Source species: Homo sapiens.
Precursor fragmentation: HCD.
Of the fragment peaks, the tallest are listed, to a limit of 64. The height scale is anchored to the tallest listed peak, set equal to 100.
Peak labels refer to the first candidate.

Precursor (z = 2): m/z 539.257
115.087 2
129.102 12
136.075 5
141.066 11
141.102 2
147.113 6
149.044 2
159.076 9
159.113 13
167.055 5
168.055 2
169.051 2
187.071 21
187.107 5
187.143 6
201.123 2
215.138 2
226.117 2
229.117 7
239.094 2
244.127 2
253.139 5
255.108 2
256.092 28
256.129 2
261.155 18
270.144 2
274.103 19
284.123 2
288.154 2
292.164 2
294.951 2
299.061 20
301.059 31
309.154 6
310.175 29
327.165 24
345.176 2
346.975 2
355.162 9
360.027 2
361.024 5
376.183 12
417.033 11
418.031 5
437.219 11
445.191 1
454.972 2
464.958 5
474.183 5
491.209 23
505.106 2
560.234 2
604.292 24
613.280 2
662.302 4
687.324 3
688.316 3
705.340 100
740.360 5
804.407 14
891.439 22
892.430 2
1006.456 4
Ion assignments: 147.113: y1 +K; 261.155: y2 +N; 376.183: y3 +D; 491.209: y4 +D; 604.292: y5 +I; 705.340: y6 +T; 804.407: y7 +V; 891.439: y8 +S; 187.071: b2 +AD; 274.103: b3 +S; 129.102: y1-H2O; 244.127: y2-NH3; 474.183: y4-NH3; 687.324: y6-H2O; 688.316: y6-NH3; 437.219: y8-H2O++; 256.092: b3-H2O; 355.162: b4-H2O; 159.076: a2; 159.113: int SV-CO; 187.107: int SV; 187.143: int TI-CO; 201.123: int VT; 215.138: int TI; 229.117: int ID; 270.144: int SVT-H2O; 288.154: int SVT; 445.191: int TIDD
Assignment: ADSVTIDDNK, 99%
Mods: none | Chemical formula: C43H72N12O20 | Protein match: Kinesin-like protein KIF6 (KIF6, Q6ZMV9) | Position in protein: 570-579 | Order taken from the database: A1-D2